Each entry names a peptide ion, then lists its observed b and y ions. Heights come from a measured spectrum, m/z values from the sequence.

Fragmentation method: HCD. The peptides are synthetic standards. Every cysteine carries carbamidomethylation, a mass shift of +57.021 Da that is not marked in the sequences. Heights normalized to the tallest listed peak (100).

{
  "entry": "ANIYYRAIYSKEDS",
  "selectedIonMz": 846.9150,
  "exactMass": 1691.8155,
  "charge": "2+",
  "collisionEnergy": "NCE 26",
  "peakList": {"106.050": [1, "y1"], "186.087": [26, "b2"], "299.171": [18, "b3"], "350.119": [4, "y3"], "462.235": [4, "b4"], "478.214": [17, "y4"], "565.246": [26, "y5"], "616.301": [5, "y10++"], "625.298": [2, "b5"], "672.359": [5, "b11++"], "697.833": [10, "y11++"], "728.310": [21, "y6"], "736.880": [76, "b12++"], "754.375": [11, "y12++"], "781.399": [7, "b6"], "794.394": [100, "b13++"], "811.396": [8, "y13++"], "841.394": [3, "y7"], "852.436": [6, "b7"], "912.431": [3, "y8"], "965.520": [44, "b8"], "1068.532": [5, "y9"], "1128.584": [40, "b9"], "1215.616": [27, "b10"], "1231.595": [7, "y10"], "1343.711": [13, "b11"], "1394.659": [9, "y11"]}
}

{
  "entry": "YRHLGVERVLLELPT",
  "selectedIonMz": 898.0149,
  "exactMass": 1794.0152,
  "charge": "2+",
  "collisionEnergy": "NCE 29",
  "peakList": {"217.118": [44, "y2"], "320.172": [20, "b2"], "330.202": [6, "y3"], "457.231": [2, "b3"], "506.278": [6, "b8++"], "555.812": [2, "b9++"], "570.315": [4, "b4"], "612.354": [8, "b10++"], "668.896": [9, "b11++"], "726.405": [2, "b6"], "733.417": [100, "b12++"], "738.433": [2, "y13++"], "789.959": [59, "b13++"], "816.483": [5, "y14++"], "838.486": [19, "b14++"], "855.447": [14, "b7"], "940.583": [11, "y8"], "1225.715": [8, "y11"], "1338.799": [6, "y12"], "1475.858": [25, "y13"]}
}

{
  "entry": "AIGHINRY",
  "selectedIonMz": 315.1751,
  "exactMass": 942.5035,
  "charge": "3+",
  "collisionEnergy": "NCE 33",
  "peakList": {"182.081": [2, "y1"], "185.128": [2, "b2"], "338.182": [5, "y2"], "351.688": [29, "y5++"], "380.198": [14, "y6++"], "452.225": [43, "y3"], "565.309": [100, "y4"], "702.368": [6, "y5"], "759.390": [13, "y6"]}
}

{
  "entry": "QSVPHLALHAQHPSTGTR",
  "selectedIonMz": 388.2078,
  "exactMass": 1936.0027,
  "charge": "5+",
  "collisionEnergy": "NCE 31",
  "peakList": {"175.119": [17, "y1"], "216.098": [1, "b2"], "276.167": [2, "y2"], "309.664": [66, "y6++"], "315.166": [2, "b3"], "333.188": [22, "y3"], "364.516": [6, "y10+++"], "378.193": [8, "y7++"], "402.211": [11, "y11+++"], "425.890": [13, "y12+++"], "434.236": [68, "y4"], "463.585": [8, "y13+++"], "477.741": [10, "y9++"], "509.271": [24, "y14+++"], "521.268": [100, "y5"], "527.793": [6, "b10++"], "541.622": [6, "y15+++"], "546.271": [25, "y10++"], "602.813": [8, "y11++"], "618.321": [77, "y6"], "638.331": [13, "y12++"], "662.362": [12, "b6"], "694.873": [14, "y13++"], "755.379": [15, "y7"], "883.438": [8, "y8"], "954.475": [8, "y9"]}
}

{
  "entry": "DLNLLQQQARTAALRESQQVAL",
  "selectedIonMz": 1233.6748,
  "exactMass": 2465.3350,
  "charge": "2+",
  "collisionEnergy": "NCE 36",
  "peakList": {"229.118": [22, "b2"], "343.161": [89, "b3"], "456.245": [56, "b4"], "569.329": [22, "b5"], "846.979": [11, "b15++"], "911.500": [22, "b16++"], "1119.619": [22, "y20++"], "1168.127": [22, "b21++"], "1176.161": [100, "y21++"]}
}

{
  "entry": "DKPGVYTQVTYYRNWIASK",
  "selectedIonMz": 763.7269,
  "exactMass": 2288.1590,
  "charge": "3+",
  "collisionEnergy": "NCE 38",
  "peakList": {"147.113": [56, "y1"], "234.145": [100, "y2"], "244.129": [30, "b2"], "305.182": [84, "y3"], "341.182": [4, "b3"], "418.266": [18, "y4"], "604.345": [5, "y5"], "651.336": [7, "y10++"], "700.870": [5, "y11++"], "718.388": [9, "y6"], "764.899": [7, "y12++"], "815.423": [19, "y13++"], "874.489": [18, "y7"], "889.441": [4, "b8"], "896.954": [18, "y14++"], "946.489": [5, "y15++"], "974.999": [11, "y16++"], "1023.526": [9, "y17++"], "1028.518": [4, "b17++"], "1037.553": [28, "y8"], "1200.616": [33, "y9"], "1301.664": [86, "y10"], "1400.732": [51, "y11"], "1528.791": [30, "y12"], "1629.838": [28, "y13"], "1792.902": [11, "y14"]}
}

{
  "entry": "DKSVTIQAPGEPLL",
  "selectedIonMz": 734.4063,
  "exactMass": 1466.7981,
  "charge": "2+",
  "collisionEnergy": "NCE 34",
  "peakList": {"132.102": [4, "y1"], "244.129": [6, "b2"], "245.186": [23, "y2"], "331.161": [3, "b3"], "342.239": [100, "y3"], "430.230": [7, "b4"], "471.281": [2, "y4"], "531.277": [7, "b5"], "612.317": [2, "b12++"], "625.356": [42, "y6"], "644.361": [10, "b6"], "696.393": [13, "y7"], "772.420": [10, "b7"], "843.457": [27, "b8"], "997.531": [3, "b10"], "1126.574": [24, "b11"]}
}

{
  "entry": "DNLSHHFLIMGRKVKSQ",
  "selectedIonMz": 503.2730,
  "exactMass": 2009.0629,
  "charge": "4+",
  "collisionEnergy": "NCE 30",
  "peakList": {"147.076": [32, "y1"], "230.077": [51, "b2"], "234.108": [9, "y2"], "249.161": [10, "y6+++"], "343.161": [3, "b3"], "352.659": [2, "b6++"], "362.203": [3, "y3"], "401.748": [3, "y7++"], "426.193": [4, "b7++"], "436.260": [4, "y11+++"], "467.269": [19, "y8++"], "481.947": [20, "y12+++"], "482.735": [2, "b8++"], "523.811": [45, "y9++"], "527.633": [44, "y13+++"], "556.644": [100, "y14+++"], "567.252": [1, "b5"], "580.353": [29, "y10++"], "592.995": [2, "b15+++"], "594.338": [88, "y15+++"], "622.005": [6, "b16+++"], "632.353": [12, "y16+++"], "653.887": [31, "y11++"], "704.311": [6, "b6"], "722.416": [38, "y12++"], "790.946": [4, "y13++"], "933.530": [2, "y8"], "1046.614": [1, "y9"]}
}

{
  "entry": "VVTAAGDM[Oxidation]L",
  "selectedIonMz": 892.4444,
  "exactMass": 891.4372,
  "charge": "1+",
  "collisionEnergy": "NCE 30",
  "peakList": {"199.144": [38, "b2"], "279.137": [81, "y2"], "300.192": [34, "b3"], "371.229": [31, "b4"], "394.164": [28, "y3"], "442.266": [35, "b5"], "451.186": [39, "y4"], "499.287": [11, "b6"], "522.223": [100, "y5"], "593.260": [42, "y6"], "614.314": [31, "b7"], "694.308": [34, "y7"], "761.350": [9, "b8"]}
}

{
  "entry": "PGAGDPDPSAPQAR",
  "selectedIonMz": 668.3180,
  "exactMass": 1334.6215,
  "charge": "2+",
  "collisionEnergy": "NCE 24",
  "peakList": {"155.081": [2, "b2"], "175.119": [1, "y1"], "226.119": [3, "b3"], "283.140": [2, "b4"], "398.167": [100, "b5"], "469.738": [2, "y9++"], "471.267": [7, "y4"], "542.305": [2, "y5"], "591.281": [2, "y12++"], "610.247": [30, "b7"], "619.792": [4, "y13++"], "726.389": [55, "y7"], "841.416": [2, "y8"], "865.369": [4, "b10"], "938.469": [86, "y9"], "1053.496": [2, "y10"], "1110.517": [3, "y11"], "1238.576": [1, "y13"]}
}

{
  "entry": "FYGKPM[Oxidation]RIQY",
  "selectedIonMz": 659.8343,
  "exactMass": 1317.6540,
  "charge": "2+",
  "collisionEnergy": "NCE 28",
  "peakList": {"182.081": [4, "y1"], "310.140": [4, "y2"], "311.139": [15, "b2"], "368.160": [9, "b3"], "412.210": [5, "y6++"], "476.258": [7, "y7++"], "496.255": [8, "b4"], "504.768": [27, "y8++"], "505.268": [9, "b8++"], "569.297": [13, "b9++"], "579.325": [1, "y4"], "586.300": [20, "y9++"], "726.360": [1, "y5"], "823.413": [100, "y6"], "951.508": [3, "y7"], "1008.530": [23, "y8"], "1009.529": [9, "b8"]}
}